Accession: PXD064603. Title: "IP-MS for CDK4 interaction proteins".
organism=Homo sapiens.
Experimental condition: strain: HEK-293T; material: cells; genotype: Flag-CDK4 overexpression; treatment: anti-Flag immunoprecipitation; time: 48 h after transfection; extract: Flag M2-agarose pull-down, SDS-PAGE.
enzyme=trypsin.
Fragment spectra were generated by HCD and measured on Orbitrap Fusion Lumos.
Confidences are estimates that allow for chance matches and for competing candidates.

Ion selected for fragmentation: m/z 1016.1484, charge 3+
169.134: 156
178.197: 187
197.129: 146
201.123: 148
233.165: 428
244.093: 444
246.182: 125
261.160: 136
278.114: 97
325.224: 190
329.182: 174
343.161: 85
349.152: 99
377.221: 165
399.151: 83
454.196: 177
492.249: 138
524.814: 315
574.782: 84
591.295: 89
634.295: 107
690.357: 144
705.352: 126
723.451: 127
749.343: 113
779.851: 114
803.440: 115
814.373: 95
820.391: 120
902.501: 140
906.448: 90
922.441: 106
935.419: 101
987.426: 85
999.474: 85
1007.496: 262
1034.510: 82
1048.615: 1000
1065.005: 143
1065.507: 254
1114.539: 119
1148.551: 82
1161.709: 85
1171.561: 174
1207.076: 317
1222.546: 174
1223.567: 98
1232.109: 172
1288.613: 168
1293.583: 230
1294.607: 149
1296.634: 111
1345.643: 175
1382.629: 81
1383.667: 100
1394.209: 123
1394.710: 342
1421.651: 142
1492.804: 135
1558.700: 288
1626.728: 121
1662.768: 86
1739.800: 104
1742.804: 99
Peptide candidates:
  GADINYANVDGLTALHQAC[+71.0371]IDDNVDMVK: likely
Neutral mass: 3045.423 Da
Peak assignments: 244.093 = b3 | 1207.076 = y22++ | 1558.700 = y13 | 1007.496 = y18++ | 1065.507 = y19++ 13C | 1293.583 = y11 | 454.196 = b5-NH3 | 1345.643 = y24++ | 1171.561 = b22++ | 1222.546 = y10 | 1288.613 = y23++ | 377.221 = y3 | 1065.005 = y19++ | 1421.651 = y12 | 492.249 = y4 | 705.352 = y6 | 246.182 = y2 | 820.391 = y7 | 1114.539 = y20++ | 779.851 = y13++ | 634.295 = b6 | 922.441 = y16++ | 935.419 = y8 | 349.152 = internal NYA | 1742.804 = y15 | 343.161 = internal DIN